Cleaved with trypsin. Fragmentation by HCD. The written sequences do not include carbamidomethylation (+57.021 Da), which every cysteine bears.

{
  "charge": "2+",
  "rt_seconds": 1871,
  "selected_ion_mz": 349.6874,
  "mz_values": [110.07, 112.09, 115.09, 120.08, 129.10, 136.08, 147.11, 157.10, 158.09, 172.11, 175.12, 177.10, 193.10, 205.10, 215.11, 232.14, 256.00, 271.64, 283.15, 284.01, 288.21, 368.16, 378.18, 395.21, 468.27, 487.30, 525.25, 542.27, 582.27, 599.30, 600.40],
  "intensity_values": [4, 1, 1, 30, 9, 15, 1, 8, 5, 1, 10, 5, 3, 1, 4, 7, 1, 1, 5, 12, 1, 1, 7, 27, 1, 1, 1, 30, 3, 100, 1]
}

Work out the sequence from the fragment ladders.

The precursor has m/z 349.6874 and charge 2+, which gives a neutral mass of 697.360 Da.

y ladder as read from the C-terminus, with water plus a proton (19.018) as the base:
y1 175.12: +156.10 = R
y2 232.14: +57.02 = G
y3 395.21: +163.07 = Y
y4 542.27: +147.06 = F
y5 599.30: +57.03 = G
From the last y ion up to MH+: 99.07 = V

VGFYGR is the matched peptide, and its calculated mass is 697.355 Da.

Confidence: confident
Labelled peaks:
599.30 y5
120.08 F immonium
542.27 y4
395.21 y3
136.08 Y immonium
175.12 y1
129.10 a2
157.10 b2
232.14 y2
378.18 y3-NH3
158.09 y1-NH3
177.10 internal GF-CO
215.11 y2-NH3
582.27 y5-NH3
205.10 internal GF
368.16 internal GFY
271.64 y4^2
525.25 y4-NH3
112.09 R-NH3 immonium